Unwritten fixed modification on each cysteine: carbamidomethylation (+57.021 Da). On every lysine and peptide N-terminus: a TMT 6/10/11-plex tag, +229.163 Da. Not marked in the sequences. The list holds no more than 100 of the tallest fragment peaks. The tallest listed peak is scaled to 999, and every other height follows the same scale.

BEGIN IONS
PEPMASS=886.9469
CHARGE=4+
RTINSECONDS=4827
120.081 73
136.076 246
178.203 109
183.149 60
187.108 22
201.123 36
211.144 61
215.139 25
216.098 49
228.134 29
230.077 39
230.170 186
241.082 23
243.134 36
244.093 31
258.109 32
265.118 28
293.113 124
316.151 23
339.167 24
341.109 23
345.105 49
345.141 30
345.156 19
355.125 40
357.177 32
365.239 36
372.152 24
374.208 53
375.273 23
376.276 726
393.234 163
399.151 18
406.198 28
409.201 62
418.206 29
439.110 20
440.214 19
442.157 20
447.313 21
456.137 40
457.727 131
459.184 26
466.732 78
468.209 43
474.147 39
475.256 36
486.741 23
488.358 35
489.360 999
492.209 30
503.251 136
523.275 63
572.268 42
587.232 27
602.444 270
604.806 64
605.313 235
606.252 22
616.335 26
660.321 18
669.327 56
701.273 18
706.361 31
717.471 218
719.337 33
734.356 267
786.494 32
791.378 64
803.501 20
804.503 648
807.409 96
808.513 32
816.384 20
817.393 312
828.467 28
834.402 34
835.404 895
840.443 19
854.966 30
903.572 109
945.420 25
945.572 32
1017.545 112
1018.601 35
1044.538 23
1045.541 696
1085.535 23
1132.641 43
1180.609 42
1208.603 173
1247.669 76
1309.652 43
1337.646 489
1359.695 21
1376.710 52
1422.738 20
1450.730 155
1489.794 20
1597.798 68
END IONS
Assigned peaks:
  120.081 F immonium
  136.076 Y immonium
  183.149 PL-CO internal
  187.108 VS internal
  211.144 PL internal
  215.139 EI-CO internal
  216.098 SQ internal
  228.134 NL internal
  230.077 DN internal
  230.170 tag ion
  243.134 EI internal
  244.093 EN internal
  258.109 QE internal
  265.118 YE-CO internal
  293.113 YE internal
  316.151 SDI internal
  339.167 ENL-H2O internal
  345.105 DND internal
  345.141 SQE internal
  357.177 ENL internal
  365.239 a1
  372.152 QEN internal
  374.208 PLY internal
  376.276 y1
  393.234 b1
  406.198 LYE internal
  459.184 SQEN internal
  474.147 EDND internal
  475.256 TPLY internal
  489.360 y2
  492.209 FSQE internal
  503.251 PLYE internal
  602.444 y3
  605.313 b3
  616.335 PLYEI internal
  706.361 a4
  717.471 y4
  734.356 b4
  786.494 y5-H2O
  804.503 y5
  807.409 a5
  817.393 b5-H2O
  835.404 b5
  903.572 y6
  1017.545 a7
  1018.601 y7
  1045.541 b7
  1132.641 y8
  1180.609 a8
  1208.603 b8
  1247.669 y9
  1309.652 a9
  1337.646 b9
  1359.695 y10-NH3
  1376.710 y10
  1422.738 a10
  1450.730 b10
  1489.794 y11
  1597.798 b11
Proposed peptide: YPDETPLYEIFSQENLEDNDVSDILK, probability 99%
Modified residues: only the fixed ones; Chemical formula: C153[13C]8H244N32[15N]2O55; Share of listed intensity explained: 85%; Backbone bonds with an ion: 20 of 25; Protein's organism: Mus musculus; Neutral mass: 3543.758 Da; Order not shown by the fragments: P2-D3, P6-L7, S12-N15

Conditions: Sample species: Mus musculus. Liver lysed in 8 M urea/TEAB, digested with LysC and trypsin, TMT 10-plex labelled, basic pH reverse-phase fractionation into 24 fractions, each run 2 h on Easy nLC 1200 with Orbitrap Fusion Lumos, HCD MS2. The protein sample was treated with trypsin for digestion. Note that the data were acquired on Orbitrap Fusion Lumos with HCD fragmentation.